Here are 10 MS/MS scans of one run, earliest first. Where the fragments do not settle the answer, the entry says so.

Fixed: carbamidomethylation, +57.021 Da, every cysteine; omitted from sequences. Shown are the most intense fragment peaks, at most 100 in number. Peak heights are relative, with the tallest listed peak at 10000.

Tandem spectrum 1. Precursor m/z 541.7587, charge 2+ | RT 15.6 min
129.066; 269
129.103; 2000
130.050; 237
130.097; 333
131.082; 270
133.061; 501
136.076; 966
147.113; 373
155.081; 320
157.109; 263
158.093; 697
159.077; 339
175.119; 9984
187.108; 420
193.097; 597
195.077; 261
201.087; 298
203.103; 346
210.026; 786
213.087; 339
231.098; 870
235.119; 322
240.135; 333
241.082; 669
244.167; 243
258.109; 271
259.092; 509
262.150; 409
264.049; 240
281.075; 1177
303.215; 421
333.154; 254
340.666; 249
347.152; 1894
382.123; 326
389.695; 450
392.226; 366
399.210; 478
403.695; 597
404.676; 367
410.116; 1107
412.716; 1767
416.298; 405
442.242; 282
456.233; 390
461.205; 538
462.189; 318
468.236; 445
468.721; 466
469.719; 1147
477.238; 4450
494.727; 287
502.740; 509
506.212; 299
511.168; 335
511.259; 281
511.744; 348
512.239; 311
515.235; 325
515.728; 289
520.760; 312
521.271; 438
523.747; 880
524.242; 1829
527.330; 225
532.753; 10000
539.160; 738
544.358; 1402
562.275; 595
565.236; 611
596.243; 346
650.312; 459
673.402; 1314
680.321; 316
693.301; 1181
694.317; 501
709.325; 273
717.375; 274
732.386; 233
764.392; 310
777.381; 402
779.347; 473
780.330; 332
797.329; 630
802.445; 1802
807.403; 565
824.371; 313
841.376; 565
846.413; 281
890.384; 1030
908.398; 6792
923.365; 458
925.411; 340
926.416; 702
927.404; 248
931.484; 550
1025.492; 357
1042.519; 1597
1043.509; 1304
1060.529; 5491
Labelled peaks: 175.12 y1; 303.22 y2; 416.30 y3; 544.36 y4; 673.40 y5; 802.45 y6; 931.48 y7; 281.08 b2; 410.12 b3; 539.16 b4; 908.40 b7; 157.11 y1-H2O; 158.09 y1-NH3; 527.33 y4-NH3; 890.38 b7-H2O; 382.12 a3; 511.17 a4; 532.75 prec-H2O 2+; 231.10 int. EE-CO; 241.08 int. EE-H2O; 258.11 int. EQ; 259.09 int. EE
Possible identities:
  EEEEQLKR plus a sodium ion in place of a proton (+21.982 Da), site not determined [fairly high, 90%]
Protein match: Gap junction alpha-3 protein (GJA3, Q9Y6H8) | Protein positions: 110-117

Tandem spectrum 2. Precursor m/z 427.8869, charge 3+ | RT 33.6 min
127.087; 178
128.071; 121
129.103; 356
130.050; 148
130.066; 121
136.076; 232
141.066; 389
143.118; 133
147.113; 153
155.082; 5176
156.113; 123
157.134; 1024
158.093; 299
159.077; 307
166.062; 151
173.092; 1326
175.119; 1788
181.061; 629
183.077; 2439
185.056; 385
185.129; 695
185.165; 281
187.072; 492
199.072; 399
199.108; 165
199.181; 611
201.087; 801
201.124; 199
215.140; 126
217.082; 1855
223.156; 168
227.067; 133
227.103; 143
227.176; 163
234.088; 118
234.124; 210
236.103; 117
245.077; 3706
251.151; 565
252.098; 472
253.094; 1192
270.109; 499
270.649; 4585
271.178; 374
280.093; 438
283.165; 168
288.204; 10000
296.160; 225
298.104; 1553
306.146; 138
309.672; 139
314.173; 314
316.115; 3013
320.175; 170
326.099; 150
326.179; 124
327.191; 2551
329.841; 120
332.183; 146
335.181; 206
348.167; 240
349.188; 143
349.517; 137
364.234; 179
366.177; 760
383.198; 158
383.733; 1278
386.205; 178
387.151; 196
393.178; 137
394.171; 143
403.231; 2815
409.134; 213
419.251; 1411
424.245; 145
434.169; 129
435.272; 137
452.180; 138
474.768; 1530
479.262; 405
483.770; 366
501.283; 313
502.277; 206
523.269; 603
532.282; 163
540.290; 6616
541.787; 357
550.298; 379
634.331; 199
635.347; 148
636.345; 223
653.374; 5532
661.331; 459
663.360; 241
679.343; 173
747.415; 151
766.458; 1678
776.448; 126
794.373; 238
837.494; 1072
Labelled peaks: 175.12 y1; 288.20 y2; 403.23 y3; 540.29 y4; 270.65 y4 2+; 653.37 y5; 327.19 y5 2+; 766.46 y6; 383.73 y6 2+; 837.49 y7; 419.25 y7 2+; 483.77 y8 2+; 201.09 b2; 316.12 b3; 158.09 y1-NH3; 271.18 y2-NH3; 386.21 y3-NH3; 636.35 y5-NH3; 474.77 y8-H2O 2+; 532.28 y9-H2O 2+; 183.08 b2-H2O; 298.10 b3-H2O; 173.09 a2; 157.13 int. AL-CO; 159.08 int. AD-CO; 185.13 int. AL; 187.07 int. AD; 199.18 int. LL-CO; 217.08 int. DE-CO; 223.16 int. LH-CO; 227.07 int. DE-H2O; 227.18 int. LL; 245.08 int. DE; 251.15 int. LH; 253.09 int. HN(deam); 296.16 int. EAL-H2O; 314.17 int. EAL; 364.23 int. LLH; 366.18 int. LHN(deam); 387.15 int. ADEA; 435.27 int. ALLH; 479.26 int. LLHN(deam)
Possible identities:
  EADEALLHN(deam)LR [high, 99%]
Modifications: deamidation on N9 | Matched intensity: 78% | Bonds covered: 9 of 10 | Protein match: Filensin (BFSP1, Q12934) | Protein positions: 147-157

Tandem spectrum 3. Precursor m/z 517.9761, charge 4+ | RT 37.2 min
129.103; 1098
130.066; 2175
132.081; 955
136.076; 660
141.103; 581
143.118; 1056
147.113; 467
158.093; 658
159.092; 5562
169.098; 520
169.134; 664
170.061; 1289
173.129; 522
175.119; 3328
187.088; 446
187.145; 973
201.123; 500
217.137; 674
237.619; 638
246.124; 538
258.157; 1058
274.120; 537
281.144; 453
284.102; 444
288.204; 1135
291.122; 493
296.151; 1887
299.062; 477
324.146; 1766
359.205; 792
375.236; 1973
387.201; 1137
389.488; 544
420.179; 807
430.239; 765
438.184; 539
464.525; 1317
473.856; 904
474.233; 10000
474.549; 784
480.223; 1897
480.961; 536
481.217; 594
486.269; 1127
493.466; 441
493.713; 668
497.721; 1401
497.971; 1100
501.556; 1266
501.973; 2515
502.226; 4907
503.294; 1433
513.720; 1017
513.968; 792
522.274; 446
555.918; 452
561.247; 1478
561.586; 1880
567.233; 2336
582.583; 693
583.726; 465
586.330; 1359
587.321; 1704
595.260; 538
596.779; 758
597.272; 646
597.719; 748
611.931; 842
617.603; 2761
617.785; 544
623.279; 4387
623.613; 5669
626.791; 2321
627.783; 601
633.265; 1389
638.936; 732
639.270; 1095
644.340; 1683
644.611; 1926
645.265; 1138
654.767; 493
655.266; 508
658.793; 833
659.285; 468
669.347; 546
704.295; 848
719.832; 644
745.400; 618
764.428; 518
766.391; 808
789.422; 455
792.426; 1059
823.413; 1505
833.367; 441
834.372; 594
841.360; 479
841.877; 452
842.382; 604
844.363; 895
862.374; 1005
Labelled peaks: none
Possible identities: not identified

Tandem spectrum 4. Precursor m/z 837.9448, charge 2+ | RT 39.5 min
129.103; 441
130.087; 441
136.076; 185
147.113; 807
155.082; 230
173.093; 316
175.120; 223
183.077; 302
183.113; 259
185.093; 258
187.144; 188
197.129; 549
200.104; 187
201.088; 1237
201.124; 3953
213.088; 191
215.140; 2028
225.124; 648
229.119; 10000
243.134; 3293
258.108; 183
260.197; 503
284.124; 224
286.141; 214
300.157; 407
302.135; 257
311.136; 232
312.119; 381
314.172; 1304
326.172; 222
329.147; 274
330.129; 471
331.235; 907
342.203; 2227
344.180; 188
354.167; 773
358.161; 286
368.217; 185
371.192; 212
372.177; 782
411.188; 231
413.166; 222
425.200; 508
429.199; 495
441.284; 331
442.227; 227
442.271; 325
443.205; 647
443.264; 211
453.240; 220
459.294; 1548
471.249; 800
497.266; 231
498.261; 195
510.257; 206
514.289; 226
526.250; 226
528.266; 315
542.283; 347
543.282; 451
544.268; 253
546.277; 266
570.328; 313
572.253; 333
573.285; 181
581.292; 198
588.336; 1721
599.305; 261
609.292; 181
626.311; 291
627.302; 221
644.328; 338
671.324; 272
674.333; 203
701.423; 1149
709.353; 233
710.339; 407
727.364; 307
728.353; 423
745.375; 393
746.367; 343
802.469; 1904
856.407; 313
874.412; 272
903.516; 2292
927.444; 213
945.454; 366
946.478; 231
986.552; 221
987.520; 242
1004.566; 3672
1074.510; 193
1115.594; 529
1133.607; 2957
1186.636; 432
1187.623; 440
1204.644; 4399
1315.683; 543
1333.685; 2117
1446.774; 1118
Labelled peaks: 147.11 y1; 260.20 y2; 331.24 y3; 459.29 y4; 588.34 y5; 701.42 y6; 802.47 y7; 903.52 y8; 1004.57 y9; 1133.61 y10; 1204.64 y11; 1333.69 y12; 1446.77 y13; 229.12 b2; 342.20 b3; 471.25 b4; 542.28 b5; 671.32 b6; 129.10 y1-H2O; 130.09 y1-NH3; 441.28 y4-H2O; 442.27 y4-NH3; 570.33 y5-H2O; 986.55 y9-H2O; 1115.59 y10-H2O; 1186.64 y11-H2O; 1187.62 y11-NH3; 1315.68 y12-H2O; 453.24 b4-H2O; 201.12 a2; 514.29 a5; 173.09 int. Q(deam)A-CO; 187.14 int. TL-CO; 197.13 int. TL-H2O; 200.10 int. QA; 201.09 int. Q(deam)A; 215.14 int. TL; 225.12 int. EL-H2O; 243.13 int. EL; 258.11 int. EQ; 284.12 int. AQ(deam)T-H2O; 302.14 int. AQ(deam)T; 311.14 int. EQA-H2O; 314.17 int. LQ(deam)A; 326.17 int. TLE-H2O; 329.15 int. EQA; 330.13 int. Q(deam)AQ(deam); 344.18 int. TLE; 354.17 int. ELQ(deam)-H2O; 371.19 int. LEQ; 372.18 int. ELQ(deam)
Possible identities:
  VELQ(deam)AQ(deam)TTTLEQAIK [high, 99%]
Modifications: deamidation on Q4 and deamidation on Q6 | Matched intensity: 81% | Bonds covered: 13 of 14 | Protein match: Filensin (BFSP1, Q12934) | Protein positions: 240-254

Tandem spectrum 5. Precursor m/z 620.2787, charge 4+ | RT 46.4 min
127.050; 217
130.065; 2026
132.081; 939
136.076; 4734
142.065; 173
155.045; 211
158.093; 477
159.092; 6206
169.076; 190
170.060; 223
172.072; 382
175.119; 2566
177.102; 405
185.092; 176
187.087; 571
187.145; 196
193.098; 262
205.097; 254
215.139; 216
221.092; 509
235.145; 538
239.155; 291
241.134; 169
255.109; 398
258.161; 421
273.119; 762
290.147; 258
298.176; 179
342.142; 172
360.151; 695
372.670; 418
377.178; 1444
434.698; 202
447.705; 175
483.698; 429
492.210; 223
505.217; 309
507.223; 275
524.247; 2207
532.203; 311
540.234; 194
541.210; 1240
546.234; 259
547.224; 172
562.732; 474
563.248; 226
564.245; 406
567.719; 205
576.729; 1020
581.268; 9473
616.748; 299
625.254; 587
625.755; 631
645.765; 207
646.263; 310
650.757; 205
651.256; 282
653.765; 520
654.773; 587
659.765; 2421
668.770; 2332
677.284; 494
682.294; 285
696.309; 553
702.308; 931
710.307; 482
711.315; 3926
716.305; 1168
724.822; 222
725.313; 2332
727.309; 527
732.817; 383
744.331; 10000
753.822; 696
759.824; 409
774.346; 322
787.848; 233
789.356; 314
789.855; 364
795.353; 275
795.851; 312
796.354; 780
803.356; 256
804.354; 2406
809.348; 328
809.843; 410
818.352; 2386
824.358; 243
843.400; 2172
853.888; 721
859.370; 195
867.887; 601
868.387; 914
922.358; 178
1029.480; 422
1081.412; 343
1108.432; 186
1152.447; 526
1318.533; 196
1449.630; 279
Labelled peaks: 175.12 y1; 290.15 y2; 377.18 y3; 524.25 y4; 581.27 y5; 744.33 y6; 372.67 y6 2+; 843.40 y7; 1029.48 y8; 172.07 b2; 273.12 b3; 1081.41 b10; 1152.45 b11; 1449.63 b14; 158.09 y1-NH3; 360.15 y3-NH3; 507.22 y4-NH3; 564.25 y5-NH3; 727.31 y6-NH3; 155.05 b2-NH3; 255.11 b3-H2O; 1318.53 b13-H2O; 177.10 int. GF-CO; 185.09 int. PS; 187.15 int. TI-CO; 193.10 int. YG-CO; 205.10 int. GF; 215.14 int. TI; 221.09 int. YG; 298.18 int. PSL; 136.08 Imm-Y; 159.09 Imm-W
Possible identities:
  GNTIEIQGDDAPSLWVYGFSDR with a calcium ion in place of two protons (+37.947 Da) (unlocalised) [fairly high, 90%]
Protein match: Beta-crystallin B1 (CRYBB1, P53674) | Protein positions: 161-182

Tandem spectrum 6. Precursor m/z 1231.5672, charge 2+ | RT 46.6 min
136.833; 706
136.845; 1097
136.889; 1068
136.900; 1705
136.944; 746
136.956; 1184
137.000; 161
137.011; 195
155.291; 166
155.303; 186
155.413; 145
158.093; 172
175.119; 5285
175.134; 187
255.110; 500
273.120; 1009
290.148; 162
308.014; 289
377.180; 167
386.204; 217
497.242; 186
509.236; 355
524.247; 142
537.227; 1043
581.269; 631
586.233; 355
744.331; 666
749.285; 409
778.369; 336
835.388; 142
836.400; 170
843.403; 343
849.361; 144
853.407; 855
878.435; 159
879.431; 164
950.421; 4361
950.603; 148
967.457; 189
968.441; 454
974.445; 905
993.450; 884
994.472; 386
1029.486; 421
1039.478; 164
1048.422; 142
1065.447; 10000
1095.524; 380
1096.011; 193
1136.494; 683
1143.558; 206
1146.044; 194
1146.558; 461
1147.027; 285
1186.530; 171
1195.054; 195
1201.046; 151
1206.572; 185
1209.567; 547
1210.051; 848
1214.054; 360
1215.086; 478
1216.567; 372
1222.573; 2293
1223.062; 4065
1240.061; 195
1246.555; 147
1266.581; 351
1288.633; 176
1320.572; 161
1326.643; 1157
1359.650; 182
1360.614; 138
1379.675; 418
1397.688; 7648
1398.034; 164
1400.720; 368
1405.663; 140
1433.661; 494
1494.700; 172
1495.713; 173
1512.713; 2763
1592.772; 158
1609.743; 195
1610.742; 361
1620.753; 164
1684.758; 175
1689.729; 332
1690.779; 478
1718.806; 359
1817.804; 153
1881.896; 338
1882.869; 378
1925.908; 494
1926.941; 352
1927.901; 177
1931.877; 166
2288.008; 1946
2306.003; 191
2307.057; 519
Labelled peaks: 175.12 y1; 290.15 y2; 377.18 y3; 524.25 y4; 581.27 y5; 744.33 y6; 843.40 y7; 1029.49 y8; 1326.64 y11; 1397.69 y12; 1512.71 y13; 1684.76 y15; 1925.91 y17; 1095.52 y19 2+; 1146.04 y20 2+; 273.12 b3; 386.20 b4; 537.23 b5; 778.37 b7; 835.39 b8; 950.42 b9; 1065.45 b10; 1136.49 b11; 1320.57 b13; 1433.66 b14; 1718.81 b16; 1881.90 b17; 2288.01 b21; 158.09 y1-NH3; 1379.68 y12-H2O; 1494.70 y13-H2O; 1495.71 y13-NH3; 1609.74 y14-H2O; 1610.74 y14-NH3; 255.11 b3-H2O; 1048.42 b10-NH3; 509.24 a5; 1405.66 a14; 1222.57 prec-H2O 2+; 1223.06 prec-NH3 2+
Possible identities:
  GNTIEIQGDDAPSLWVYGFSDR and a sodium ion in place of a proton (+21.982 Da), position not fixed by the fragments [fairly high, 90%]
Protein match: Beta-crystallin B1 (CRYBB1, P53674) | Protein positions: 161-182

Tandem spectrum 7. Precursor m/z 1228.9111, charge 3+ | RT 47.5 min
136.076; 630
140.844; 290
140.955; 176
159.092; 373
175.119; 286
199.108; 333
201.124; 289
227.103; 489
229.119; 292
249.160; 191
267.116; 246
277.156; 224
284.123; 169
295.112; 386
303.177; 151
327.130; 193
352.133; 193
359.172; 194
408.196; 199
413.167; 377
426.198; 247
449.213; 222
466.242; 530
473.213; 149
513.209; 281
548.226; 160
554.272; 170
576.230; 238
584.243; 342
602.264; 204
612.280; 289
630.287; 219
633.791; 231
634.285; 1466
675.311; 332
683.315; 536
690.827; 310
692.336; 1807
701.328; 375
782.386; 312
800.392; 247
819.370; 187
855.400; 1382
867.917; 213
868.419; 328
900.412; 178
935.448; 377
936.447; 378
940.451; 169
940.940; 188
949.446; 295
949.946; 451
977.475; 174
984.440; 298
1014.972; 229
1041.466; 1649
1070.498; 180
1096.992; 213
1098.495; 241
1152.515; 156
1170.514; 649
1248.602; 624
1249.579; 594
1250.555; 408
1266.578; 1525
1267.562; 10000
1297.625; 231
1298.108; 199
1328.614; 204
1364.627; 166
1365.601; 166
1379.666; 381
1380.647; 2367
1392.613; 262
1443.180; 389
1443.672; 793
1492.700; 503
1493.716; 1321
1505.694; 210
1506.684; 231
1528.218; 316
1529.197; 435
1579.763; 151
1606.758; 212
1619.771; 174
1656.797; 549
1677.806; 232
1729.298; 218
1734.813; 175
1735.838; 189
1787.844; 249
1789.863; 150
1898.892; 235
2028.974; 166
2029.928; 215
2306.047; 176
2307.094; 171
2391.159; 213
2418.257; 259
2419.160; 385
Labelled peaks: 175.12 y1; 303.18 y2; 466.24 y3; 692.34 y5; 855.40 y6; 984.44 y7; 1041.47 y8; 1170.51 y9; 1267.56 y10; 634.29 y10 2+; 1380.65 y11; 690.83 y11 2+; 1493.72 y12; 1656.80 y13; 1787.84 y14; 1443.18 y23 2+; 1492.70 y24 2+; 1528.22 y25 2+; 229.12 b2; 630.29 b6; 701.33 b7; 800.39 b8; 1248.60 b11; 1606.76 b14; 1677.81 b15; 1734.81 b16; 867.92 b16 2+; 949.45 b17 2+; 1014.97 b18 2+; 449.21 y3-NH3; 675.31 y5-NH3; 426.20 b5-H2O; 612.28 b6-H2O; 683.32 b7-H2O; 782.39 b8-H2O; 1328.61 b12-NH3; 940.45 b17-H2O 2+; 940.94 b17-NH3 2+; 201.12 a2; 199.11 int. PQ(deam)-CO; 227.10 int. PQ(deam); 249.16 int. YI-CO; 267.12 int. YM-CO; 277.16 int. YI; 284.12 int. PQ(deam)G; 295.11 int. YM; 352.13 int. GYM; 359.17 int. TWA; 408.20 int. MYI; 413.17 int. PQ(deam)GE; 576.23 int. PQ(deam)GEY; 136.08 Imm-Y; 159.09 Imm-W; 868.42 b16 2+ M+1; 949.95 b17 2+ M+1; 1443.67 y23 2+ M+1
Possible identities:
  VEGGTWAVYERPNFAGYMYILPQ(deam)GEYPEYQR [high, 99%]
Modifications: deamidation on Q23 | Matched intensity: 75% | Bonds covered: 21 of 30 | Protein match: Gamma-crystallin S (CRYGS, P22914) | Protein positions: 42-72

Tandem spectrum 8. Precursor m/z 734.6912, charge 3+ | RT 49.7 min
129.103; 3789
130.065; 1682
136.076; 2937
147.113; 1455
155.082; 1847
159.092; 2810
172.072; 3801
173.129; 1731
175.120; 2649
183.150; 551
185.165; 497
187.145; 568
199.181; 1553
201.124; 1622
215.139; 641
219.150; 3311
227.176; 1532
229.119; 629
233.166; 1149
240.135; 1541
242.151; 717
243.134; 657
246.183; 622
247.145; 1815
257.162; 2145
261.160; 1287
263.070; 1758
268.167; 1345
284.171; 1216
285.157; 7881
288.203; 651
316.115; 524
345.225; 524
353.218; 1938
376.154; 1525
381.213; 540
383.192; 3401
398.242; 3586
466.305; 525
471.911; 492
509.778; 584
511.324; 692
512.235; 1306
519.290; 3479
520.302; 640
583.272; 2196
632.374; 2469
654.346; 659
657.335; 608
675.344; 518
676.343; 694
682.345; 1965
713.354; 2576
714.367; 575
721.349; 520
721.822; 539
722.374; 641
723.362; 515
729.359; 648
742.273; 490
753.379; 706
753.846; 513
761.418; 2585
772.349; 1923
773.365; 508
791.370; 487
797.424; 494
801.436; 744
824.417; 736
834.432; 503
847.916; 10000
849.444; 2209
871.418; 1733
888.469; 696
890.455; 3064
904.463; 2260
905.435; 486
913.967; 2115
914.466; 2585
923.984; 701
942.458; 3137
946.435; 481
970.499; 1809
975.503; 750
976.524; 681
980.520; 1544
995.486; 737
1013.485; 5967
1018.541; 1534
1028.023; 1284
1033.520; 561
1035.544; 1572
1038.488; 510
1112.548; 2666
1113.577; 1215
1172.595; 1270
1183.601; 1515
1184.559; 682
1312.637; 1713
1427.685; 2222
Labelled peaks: 175.12 y1; 519.29 y5; 632.37 y6; 761.42 y7; 381.21 y7 2+; 890.46 y8; 1018.54 y9; 509.78 y9 2+; 849.44 y15 2+; 913.97 y16 2+; 970.50 y17 2+; 1028.02 y18 2+; 263.07 b2; 376.15 b3; 676.34 y12-H2O 2+; 797.42 y14-NH3 2+; 905.44 y16-NH3 2+; 914.47 y16 2+ M+1
Possible identities:
  M(ox)DLESQIESLKEELGSLSR and a sodium ion in place of a proton (+21.982 Da), position not fixed by the fragments [fairly high, 90%]
Protein match: Phakinin (BFSP2, Q13515) | Protein positions: 221-239

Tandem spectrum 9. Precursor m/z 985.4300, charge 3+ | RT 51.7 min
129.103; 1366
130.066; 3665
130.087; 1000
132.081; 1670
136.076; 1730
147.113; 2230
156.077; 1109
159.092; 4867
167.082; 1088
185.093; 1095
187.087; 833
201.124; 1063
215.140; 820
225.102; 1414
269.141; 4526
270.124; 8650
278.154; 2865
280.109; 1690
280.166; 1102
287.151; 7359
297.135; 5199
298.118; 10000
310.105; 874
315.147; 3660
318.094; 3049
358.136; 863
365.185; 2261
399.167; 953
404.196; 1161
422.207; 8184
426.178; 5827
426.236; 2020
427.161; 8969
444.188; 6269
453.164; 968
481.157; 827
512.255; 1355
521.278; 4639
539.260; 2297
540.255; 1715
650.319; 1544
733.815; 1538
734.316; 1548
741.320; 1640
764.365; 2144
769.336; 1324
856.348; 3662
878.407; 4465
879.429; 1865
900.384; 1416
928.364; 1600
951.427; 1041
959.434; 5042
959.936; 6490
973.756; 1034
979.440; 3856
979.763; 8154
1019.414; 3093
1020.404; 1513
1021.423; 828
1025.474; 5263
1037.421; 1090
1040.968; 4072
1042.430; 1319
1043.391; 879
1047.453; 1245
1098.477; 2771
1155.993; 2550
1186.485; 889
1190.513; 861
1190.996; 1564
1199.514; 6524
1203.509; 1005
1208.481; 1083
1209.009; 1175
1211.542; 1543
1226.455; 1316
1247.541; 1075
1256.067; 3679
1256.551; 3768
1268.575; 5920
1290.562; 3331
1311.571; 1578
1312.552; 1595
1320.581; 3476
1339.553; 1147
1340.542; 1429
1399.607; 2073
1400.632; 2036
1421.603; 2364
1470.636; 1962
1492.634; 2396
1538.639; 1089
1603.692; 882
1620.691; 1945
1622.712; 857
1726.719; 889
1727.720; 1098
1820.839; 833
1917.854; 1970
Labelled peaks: none
Possible identities: no peptide assigned

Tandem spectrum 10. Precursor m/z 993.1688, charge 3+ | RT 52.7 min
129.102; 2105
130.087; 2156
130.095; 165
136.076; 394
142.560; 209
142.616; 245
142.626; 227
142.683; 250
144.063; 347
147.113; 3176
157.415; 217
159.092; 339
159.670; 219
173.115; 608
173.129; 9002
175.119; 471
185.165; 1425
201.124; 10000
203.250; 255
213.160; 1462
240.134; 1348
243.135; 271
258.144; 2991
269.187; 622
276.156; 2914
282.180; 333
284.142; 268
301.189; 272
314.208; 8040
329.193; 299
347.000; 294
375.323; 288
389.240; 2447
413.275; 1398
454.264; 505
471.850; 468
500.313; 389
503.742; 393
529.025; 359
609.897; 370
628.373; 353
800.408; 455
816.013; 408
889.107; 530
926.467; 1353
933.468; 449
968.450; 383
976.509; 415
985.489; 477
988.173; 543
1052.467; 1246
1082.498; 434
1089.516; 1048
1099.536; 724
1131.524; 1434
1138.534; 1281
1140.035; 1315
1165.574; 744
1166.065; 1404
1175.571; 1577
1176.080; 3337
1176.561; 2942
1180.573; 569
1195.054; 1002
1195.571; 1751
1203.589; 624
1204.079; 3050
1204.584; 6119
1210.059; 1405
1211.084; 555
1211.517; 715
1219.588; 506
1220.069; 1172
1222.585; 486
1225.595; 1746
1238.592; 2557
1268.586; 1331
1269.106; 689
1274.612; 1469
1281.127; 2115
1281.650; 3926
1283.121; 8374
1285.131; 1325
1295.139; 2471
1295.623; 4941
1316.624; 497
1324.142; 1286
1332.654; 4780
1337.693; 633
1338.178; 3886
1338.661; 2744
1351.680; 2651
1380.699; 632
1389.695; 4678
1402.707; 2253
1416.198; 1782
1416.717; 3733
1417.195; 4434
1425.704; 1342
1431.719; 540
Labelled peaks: 147.11 y1; 276.16 y2; 389.24 y3; 1175.57 y19 2+; 1204.08 y20 2+; 1283.12 y22 2+; 1332.65 y23 2+; 926.47 y24 3+; 201.12 b2; 314.21 b3; 413.28 b4; 500.31 b5; 628.37 b7; 1099.54 b20 2+; 1238.59 b22 2+; 1295.14 b23 2+; 1351.68 b24 2+; 1416.20 b25 2+; 129.10 y1-H2O; 130.09 y1-NH3; 258.14 y2-H2O; 1195.57 y20-NH3 2+; 1274.61 y22-NH3 2+; 1324.14 y23-NH3 2+; 173.13 a2; 185.17 int. IV-CO; 213.16 int. IV; 243.14 int. LE; 284.14 int. PW; 159.09 Imm-W; 1176.08 y19 2+ M+1; 1204.58 y20 2+ M+1
Possible identities:
  SIIVSAGPWVAFEQSNFRGEMFILEK with a sodium ion in place of a proton (+21.982 Da); the site is not settled [low, 40%]

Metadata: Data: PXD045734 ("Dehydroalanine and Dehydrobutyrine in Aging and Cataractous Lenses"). This sample is of Homo sapiens origin. Lens regions homogenized and split into water-soluble, urea-soluble and urea-insoluble fractions; reduced, alkylated, trypsin-digested, STAGE-tip cleaned; nanoLC C18 90-min gradient, Q Exactive Plus, data-dependent HCD MS/MS. Sample details: material: lens fiber cells; extract: urea-insoluble fraction. Protease used: trypsin. Peptide fragmentation: HCD.